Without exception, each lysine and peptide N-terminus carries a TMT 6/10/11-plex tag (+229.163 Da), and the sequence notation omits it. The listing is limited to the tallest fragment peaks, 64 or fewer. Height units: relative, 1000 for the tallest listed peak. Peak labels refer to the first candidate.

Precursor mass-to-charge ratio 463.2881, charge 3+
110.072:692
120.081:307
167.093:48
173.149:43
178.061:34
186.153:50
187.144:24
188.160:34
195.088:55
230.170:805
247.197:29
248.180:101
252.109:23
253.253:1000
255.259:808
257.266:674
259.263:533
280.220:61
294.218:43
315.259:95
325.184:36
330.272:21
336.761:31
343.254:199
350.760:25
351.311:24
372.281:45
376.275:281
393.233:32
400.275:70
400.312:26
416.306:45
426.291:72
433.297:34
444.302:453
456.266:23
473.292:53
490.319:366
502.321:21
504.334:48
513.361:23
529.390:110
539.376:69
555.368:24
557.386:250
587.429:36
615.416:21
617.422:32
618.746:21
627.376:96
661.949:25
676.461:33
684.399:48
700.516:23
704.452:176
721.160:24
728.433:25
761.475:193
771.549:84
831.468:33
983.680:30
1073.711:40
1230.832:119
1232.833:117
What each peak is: y1 +K (376.275) | y2 +N (490.319) | y3 +H (627.376) | y4 +G (684.399) | y5 +F (831.468) | b1 +L (343.254) | b2 +T (444.302) | b3 +I (557.386) | b4 +F (704.452) | b5 +G (761.475) | y2-NH3 (473.292) | b2-H2O (426.291) | b3-H2O (539.376) | a1 (315.259) | a2 (416.306) | a3 (529.390) | a4 (676.461) | immonium H (110.072) | immonium F (120.081) | intact tag (230.170)
Best candidate: LTIFGHNK - 0.99
Modifications: only the fixed ones
Theoretical neutral mass: 1386.8389 Da
From protein: Plasma membrane ATPase (KIW84_041738, A0A9D4X9E1)

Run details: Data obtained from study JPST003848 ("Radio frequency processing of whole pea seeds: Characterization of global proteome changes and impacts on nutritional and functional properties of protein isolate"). Derived from Lathyrus oleraceus subsp. oleraceus. Cleaved with trypsin. Instrument for these spectra: Q Exactive.